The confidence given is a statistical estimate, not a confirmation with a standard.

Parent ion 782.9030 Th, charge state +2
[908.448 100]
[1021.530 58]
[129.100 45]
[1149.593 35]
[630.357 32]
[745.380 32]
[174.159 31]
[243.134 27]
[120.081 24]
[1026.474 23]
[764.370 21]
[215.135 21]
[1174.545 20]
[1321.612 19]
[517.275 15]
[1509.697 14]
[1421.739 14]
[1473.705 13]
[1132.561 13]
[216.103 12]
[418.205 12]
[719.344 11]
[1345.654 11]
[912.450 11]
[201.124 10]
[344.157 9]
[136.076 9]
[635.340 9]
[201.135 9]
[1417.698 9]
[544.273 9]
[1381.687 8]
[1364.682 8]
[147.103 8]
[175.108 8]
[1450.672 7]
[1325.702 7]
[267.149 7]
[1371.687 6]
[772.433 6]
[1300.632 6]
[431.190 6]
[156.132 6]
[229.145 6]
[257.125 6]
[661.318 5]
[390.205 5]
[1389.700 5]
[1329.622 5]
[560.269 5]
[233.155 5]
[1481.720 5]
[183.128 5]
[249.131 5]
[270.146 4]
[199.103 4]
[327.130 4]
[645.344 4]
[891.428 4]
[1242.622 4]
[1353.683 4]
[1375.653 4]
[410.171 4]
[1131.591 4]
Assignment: LSSQQIYDIVNER (99%)
Molecular formula: C67H109N19O24
Error: +1.4 ppm
Matched intensity: 43%
Backbone bonds with an ion: 8 of 12
Precursor neutral mass: 1563.791 Da
Residues the ladder does not order: L1-S2, S3-Q4, N11-R13
Assigned peaks: y3 = 418.205 | y4 = 517.275 | y5 = 630.357 | y6 = 745.380 | y7 = 908.448 | y8 = 1021.530 | y9 = 1149.593 | y11 = 1364.682 | b2 = 201.124 | b5 = 544.273 | y7-17 = 891.428 | y9-18 = 1131.591 | y9-17 = 1132.561 | b3-18 = 270.146 | int(QQ) = 257.125 | int(SQQ) = 344.157 | int(SSQQ) = 431.190 | Y immonium = 136.076

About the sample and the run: The proteins were cleaved with trypsin.